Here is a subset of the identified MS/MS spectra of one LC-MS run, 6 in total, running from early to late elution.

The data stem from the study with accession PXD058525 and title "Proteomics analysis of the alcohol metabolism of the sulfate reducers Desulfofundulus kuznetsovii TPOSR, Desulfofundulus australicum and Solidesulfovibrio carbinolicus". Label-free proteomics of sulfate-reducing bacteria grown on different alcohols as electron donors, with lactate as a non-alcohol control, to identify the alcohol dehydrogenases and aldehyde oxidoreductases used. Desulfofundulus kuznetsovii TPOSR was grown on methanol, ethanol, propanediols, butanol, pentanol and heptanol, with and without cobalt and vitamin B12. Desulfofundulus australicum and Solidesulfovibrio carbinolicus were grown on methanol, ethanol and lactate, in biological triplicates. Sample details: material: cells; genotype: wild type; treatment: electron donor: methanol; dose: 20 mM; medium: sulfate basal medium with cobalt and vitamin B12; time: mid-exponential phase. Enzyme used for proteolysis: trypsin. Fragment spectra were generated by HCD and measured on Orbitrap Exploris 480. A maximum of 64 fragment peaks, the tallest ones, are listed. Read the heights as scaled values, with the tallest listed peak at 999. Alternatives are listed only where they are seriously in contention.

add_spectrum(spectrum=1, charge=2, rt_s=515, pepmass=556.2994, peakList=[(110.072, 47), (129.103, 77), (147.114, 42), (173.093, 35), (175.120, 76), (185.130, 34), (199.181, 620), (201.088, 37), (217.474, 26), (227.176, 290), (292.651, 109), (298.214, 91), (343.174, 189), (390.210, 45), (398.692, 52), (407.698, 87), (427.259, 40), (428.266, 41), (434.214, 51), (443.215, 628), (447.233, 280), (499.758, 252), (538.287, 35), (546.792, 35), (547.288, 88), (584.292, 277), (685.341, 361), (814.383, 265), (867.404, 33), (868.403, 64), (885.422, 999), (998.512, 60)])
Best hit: LIAETHGGSAR [very strong, 99%]
Chemical formula: C46H78N16O16
Bonds covered: 8 of 10
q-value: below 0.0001
Protein match: histidine kinase (C3Y92_15420, A0A4P6HMT5)
Protein positions: 340-350
Order taken from the database: G8-A10
Peak annotations: 110.072 (immonium H), 173.093 (internal AE-CO), 175.120 (y1+), 185.130 (internal IA), 199.181 (a2+), 201.088 (internal AE), 227.176 (b2+), 292.651 (y6++), 298.214 (b3+), 343.174 (y7++), 390.210 (y4+), 398.692 (y8-H2O++), 407.698 (y8++), 427.259 (b4+), 434.214 (y9-H2O++), 443.215 (y9++), 447.233 (y5+), 499.758 (y10++), 584.292 (y6+), 685.341 (y7+), 814.383 (y8+), 867.404 (y9-H2O+), 868.403 (y9-NH3+), 885.422 (y9+), 998.512 (y10+)

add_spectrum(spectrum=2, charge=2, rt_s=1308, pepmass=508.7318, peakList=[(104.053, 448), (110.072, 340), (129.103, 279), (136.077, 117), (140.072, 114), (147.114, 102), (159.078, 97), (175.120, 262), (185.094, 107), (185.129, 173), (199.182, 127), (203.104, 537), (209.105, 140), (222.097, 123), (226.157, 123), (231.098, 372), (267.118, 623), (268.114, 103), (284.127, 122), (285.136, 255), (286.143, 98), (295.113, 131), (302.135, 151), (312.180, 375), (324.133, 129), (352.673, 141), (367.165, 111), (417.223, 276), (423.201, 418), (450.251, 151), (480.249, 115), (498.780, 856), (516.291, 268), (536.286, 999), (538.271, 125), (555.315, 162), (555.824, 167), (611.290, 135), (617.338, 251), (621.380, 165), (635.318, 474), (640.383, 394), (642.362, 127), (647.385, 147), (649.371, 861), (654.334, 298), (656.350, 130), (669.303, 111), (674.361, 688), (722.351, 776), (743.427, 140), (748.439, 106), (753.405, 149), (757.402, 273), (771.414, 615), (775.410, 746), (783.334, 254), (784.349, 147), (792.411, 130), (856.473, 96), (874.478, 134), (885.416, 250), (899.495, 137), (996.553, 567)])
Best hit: MYSPSFER [very strong, 99%]
Chemical formula: C45H65N11O14S
Bonds covered: 4 of 7
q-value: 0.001
Protein match: Nitroreductase family protein (C3Y92_03150, A0A4P6HKA1)
Protein positions: 88-95
Order taken from the database: P4-E7
Peak annotations: 104.053 (immonium M), 136.077 (immonium Y), 175.120 (y1+), 267.118 (a2+), 295.113 (b2+), 352.673 (y6-H2O++), 635.318 (y5+), 722.351 (y6+), 885.416 (y7+)
Likely also present: HADVLLVTGTVNQR/3 at m/z 508.29, with 209.105 (b2+), 324.133 (b3+), 417.223 (y3+), 423.201 (b4+), 516.291 (y4+), 536.286 (b5+), 617.338 (y5+), 649.371 (b6+), 674.361 (y6+), 748.439 (b7+), 775.410 (y7+), 874.478 (y8+)

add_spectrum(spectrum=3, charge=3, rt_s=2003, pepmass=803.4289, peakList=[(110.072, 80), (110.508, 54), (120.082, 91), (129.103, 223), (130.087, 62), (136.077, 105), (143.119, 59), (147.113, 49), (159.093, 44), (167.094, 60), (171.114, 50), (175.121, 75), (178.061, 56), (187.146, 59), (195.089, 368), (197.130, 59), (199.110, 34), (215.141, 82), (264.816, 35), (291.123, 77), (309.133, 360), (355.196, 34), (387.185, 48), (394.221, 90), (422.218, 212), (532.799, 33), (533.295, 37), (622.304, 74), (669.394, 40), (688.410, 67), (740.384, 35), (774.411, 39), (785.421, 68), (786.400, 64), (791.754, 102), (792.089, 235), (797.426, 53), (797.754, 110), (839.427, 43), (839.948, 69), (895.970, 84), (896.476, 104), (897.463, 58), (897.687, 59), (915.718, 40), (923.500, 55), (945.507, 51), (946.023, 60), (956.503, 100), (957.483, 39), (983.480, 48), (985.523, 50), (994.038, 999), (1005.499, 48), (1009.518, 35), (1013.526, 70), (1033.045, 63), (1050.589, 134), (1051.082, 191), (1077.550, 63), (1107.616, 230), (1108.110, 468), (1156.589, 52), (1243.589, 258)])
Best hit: GHNLPVLAEIANDRVVAETYAR [strong, 90%]
Chemical formula: C105H170N32O33
Bonds covered: 8 of 21
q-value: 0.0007
Protein match: (4Fe-4S)-binding protein (C3Y92_04250, A0A4P6HHA3)
Protein positions: 249-270
Order taken from the database: G1-H2, A8-D13, R14-A21
Peak annotations: 110.072 (immonium H), 136.077 (immonium Y), 143.119 (internal VA-CO), 167.094 (a2+), 171.114 (internal VA), 175.121 (y1+), 195.089 (b2+), 197.130 (internal PV), 291.123 (b3-H2O+), 309.133 (b3+), 394.221 (a4+), 422.218 (b4+), 532.799 (y9++), 533.295 (y9++ 13C), 785.421 (b8-NH3+), 797.426 (precursor-H2O+++), 797.754 (precursor-NH3+++), 839.427 (y15++), 895.970 (y16++), 896.476 (y16++ 13C), 945.507 (y17++), 985.523 (y18-NH3++), 994.038 (y18++), 1050.589 (y19++), 1051.082 (y19++ 13C), 1107.616 (y20++), 1108.110 (y20++ 13C)

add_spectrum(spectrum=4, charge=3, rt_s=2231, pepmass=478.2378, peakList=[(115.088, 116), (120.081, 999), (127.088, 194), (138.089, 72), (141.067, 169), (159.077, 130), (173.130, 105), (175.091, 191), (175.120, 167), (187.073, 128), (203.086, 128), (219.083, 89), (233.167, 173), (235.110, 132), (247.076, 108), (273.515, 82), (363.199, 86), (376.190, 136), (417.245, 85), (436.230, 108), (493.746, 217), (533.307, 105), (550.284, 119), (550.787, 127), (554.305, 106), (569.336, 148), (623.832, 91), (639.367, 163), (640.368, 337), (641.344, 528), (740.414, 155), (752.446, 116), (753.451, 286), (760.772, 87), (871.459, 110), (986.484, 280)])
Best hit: ADFIDMVSHEIR [very strong, 99%]
Chemical formula: C62H97N17O20S
Bonds covered: 9 of 11
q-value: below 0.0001
Protein match: histidine kinase (C3Y92_09420, A0A4P6I0Z9)
Protein positions: 256-267
Order taken from the database: A1-D2, E10-I11
Peak annotations: 120.081 (immonium F), 159.077 (a2+), 175.120 (y1+), 187.073 (b2+), 219.083 (internal DM-CO), 247.076 (internal DM), 376.190 (internal DFI), 417.245 (y3+), 436.230 (y7++), 493.746 (y8++), 550.284 (y9++), 550.787 (y9++ 13C), 554.305 (y4+), 623.832 (y10++), 641.344 (y5+), 740.414 (y6+), 871.459 (y7+), 986.484 (y8+)

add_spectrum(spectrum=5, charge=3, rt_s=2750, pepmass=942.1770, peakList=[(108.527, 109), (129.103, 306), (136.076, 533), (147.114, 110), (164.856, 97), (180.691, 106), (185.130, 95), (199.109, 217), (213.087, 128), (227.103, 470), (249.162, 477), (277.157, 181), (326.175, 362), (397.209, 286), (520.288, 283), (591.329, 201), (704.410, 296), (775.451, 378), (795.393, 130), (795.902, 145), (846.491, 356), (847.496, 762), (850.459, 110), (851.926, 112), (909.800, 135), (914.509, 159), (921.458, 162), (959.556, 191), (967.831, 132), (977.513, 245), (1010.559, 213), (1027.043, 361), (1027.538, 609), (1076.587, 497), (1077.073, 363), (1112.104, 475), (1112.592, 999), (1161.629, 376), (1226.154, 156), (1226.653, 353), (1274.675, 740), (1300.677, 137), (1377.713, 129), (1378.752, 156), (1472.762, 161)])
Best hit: YLPEVAVVLRPDGDEPDIAALAPFTR [very strong, 99%]
Chemical formula: C129H202N32O39
Bonds covered: 15 of 25
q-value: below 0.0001
Protein match: Thioredoxin domain-containing protein (C3Y92_11335, A0A4P6HKX5)
Protein positions: 637-662
Order taken from the database: Y1-L2, L9-D12, G13-D14, E15-D17, P23-R26
Peak annotations: 136.076 (immonium Y), 185.130 (internal IA), 199.109 (internal PE-CO), 213.087 (internal PD), 227.103 (internal PE), 249.162 (a2+), 277.157 (b2+), 326.175 (internal PEV), 397.209 (internal PEVA), 520.288 (y4+), 591.329 (y5+), 704.410 (y6+), 775.451 (y7+), 846.491 (y8+), 959.556 (y9+), 977.513 (y18++), 1027.043 (y19++), 1027.538 (y19++ 13C), 1076.587 (y20++), 1112.104 (y21++), 1161.629 (y22++), 1226.154 (y23++), 1226.653 (y23++ 13C), 1274.675 (y24++), 1300.677 (y12+), 1472.762 (y14+)

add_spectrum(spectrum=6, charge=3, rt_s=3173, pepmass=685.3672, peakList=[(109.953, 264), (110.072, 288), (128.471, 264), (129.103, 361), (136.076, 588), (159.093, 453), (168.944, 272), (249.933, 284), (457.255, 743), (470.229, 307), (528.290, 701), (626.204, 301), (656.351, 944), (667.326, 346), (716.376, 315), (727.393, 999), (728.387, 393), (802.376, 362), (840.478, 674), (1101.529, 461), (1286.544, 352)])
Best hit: AFDPANSVLADILAQAGAGPR [strong, 90%]
Chemical formula: C90H144N26O29
Bonds covered: 7 of 20
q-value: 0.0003
Protein match: 3-dehydroquinate synthase (aroB, A0A4P6HLM8)
Protein positions: 23-43
Order taken from the database: A1-V8, L9-D11, G17-R21
Peak annotations: 457.255 (y5+), 528.290 (y6+), 656.351 (y7+), 727.393 (y8+), 802.376 (b8+), 840.478 (y9+), 1101.529 (b11+)